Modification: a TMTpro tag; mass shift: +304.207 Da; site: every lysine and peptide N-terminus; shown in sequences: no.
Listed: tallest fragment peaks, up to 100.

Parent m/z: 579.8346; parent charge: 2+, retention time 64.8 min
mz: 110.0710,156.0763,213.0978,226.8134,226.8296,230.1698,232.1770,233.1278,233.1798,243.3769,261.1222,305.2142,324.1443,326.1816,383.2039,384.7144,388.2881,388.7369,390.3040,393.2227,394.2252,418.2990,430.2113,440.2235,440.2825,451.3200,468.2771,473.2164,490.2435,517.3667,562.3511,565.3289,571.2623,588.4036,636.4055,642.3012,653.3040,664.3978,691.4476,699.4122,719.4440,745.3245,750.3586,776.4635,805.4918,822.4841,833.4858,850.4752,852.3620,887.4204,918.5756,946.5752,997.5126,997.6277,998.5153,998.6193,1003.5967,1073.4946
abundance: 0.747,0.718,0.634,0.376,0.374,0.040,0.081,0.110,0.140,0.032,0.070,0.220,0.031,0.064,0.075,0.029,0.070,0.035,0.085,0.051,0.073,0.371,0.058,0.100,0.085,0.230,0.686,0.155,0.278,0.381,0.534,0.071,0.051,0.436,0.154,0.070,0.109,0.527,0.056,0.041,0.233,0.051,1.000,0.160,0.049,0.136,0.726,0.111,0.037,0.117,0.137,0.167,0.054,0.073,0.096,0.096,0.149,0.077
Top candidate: LVAMGGIGH (prob. 99%)
Formula: C45[13C]7H88N12[15N]2O13S; Monoisotopic mass: 1157.6552 Da; Precursor mass error: -0.4 ppm; Matched intensity: 47%; Bonds covered: 8 of 8; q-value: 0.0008; Peptide ends: one end was not made by the enzyme; Residues the ladder does not order: none
Fragment assignments: immonium H = 110.0710 | y_1 = 156.0763 | y_2 = 213.0978 | cleaved tag = 305.2142 | y_3 = 326.1816 | y_4 = 383.2039 | a_1 = 390.3040 | b_1 = 418.2990 | y_5 = 440.2235 | b_2 = 517.3667 | y_6 = 571.2623 | b_3 = 588.4036 | y_7 = 642.3012 | a_4 = 691.4476 | b_4 = 719.4440 | b_5 = 776.4635 | a_6 = 805.4918 | b_6 = 833.4858 | a_7 = 918.5756 | b_7 = 946.5752 | b_8 = 1003.5967

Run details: Proteins were proteolysed with trypsin. The instrument in this experiment was Orbitrap Fusion Lumos.